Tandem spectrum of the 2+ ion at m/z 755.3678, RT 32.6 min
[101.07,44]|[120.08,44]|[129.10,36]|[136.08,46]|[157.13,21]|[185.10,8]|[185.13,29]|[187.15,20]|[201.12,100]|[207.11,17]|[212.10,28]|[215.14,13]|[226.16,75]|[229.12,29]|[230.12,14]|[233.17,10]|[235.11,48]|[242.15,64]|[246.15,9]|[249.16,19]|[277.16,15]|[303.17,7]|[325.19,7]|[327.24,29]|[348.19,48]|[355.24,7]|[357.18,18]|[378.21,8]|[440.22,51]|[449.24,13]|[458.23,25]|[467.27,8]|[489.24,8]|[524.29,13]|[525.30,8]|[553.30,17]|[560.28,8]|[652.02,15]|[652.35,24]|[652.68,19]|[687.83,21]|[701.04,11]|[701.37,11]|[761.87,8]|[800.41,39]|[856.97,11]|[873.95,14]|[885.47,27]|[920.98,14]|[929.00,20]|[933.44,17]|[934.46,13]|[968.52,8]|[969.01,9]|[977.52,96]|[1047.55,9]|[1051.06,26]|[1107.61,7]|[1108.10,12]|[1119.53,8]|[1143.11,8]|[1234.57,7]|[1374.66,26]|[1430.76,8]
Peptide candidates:
- IYNWGFANYAYK [90%]
Modified residues: none
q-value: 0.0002
Source protein: serine-type D-Ala-D-Ala carboxypeptidase (DEACI_2545, A0A8S0XY66)
Position in protein: 267-278
Explained peaks:
immonium F 120.08
y1-H2O 129.10
immonium Y 136.08
a2 249.16
b2 277.16
y8 933.44
y9 1119.53

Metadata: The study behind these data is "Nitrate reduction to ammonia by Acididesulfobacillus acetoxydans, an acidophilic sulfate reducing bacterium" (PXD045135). The sample material stems from Acididesulfobacillus acetoxydans. Recorded for this sample: strain: DSM 29876; material: cells; medium: anoxic basal medium with glycerol and yeast extract; time: mid-exponential phase; treatment: nitrate as electron acceptor (20 mM nitrate). Cleavage enzyme: trypsin. Acquisition details: instrument Orbitrap Exploris 480, fragmentation HCD.